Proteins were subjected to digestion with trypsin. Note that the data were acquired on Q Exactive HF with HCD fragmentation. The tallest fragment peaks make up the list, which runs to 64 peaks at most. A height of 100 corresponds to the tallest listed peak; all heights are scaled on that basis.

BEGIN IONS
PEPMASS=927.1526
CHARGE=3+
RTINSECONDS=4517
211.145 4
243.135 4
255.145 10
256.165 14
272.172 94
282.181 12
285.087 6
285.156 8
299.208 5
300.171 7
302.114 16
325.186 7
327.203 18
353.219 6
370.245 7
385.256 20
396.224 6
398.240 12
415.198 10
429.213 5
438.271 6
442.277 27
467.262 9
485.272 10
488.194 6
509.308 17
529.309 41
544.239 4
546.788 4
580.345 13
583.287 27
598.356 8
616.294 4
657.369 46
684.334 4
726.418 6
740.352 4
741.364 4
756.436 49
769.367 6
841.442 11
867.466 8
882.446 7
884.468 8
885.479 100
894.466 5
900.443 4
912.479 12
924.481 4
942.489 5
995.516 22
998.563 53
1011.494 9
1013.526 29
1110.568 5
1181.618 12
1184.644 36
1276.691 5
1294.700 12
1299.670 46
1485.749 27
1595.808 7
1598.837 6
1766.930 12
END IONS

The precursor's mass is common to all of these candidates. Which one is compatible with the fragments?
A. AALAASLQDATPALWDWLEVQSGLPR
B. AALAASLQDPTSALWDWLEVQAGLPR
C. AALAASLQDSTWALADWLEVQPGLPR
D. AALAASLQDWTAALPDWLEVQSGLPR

A

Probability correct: 99%
Identified fragments: y2 = 272.172, y3 = 385.256, y4 = 442.277, y5 = 529.309, y6 = 657.369, y7 = 756.436, y8 = 885.479, y9 = 998.563, y10 = 1184.644, y11 = 1299.670, y12 = 1485.749, y13 = 1598.837, y15 = 1766.930, b3 = 256.165, b4 = 327.203, b5 = 398.240, b6 = 485.272, b7 = 598.356, b8 = 726.418, b9 = 841.442, b10 = 912.479, b11 = 1013.526, b13 = 1181.618, b14 = 1294.700, b16 = 1595.808, y2-NH3 = 255.145, y8-H2O = 867.466, b6-H2O = 467.262, b7-H2O = 580.345, b10-H2O = 894.466, b11-H2O = 995.516, b14-H2O = 1276.691, a4 = 299.208, a5 = 370.245, internal LP = 211.145, internal LE = 243.135, internal PAL = 282.181, internal LW = 300.171, internal WD = 302.114, internal LWD = 415.198, internal WLE = 429.213, internal WDW = 488.194, internal DWLE = 544.239, internal PALWD = 583.287, internal PALWDW = 769.367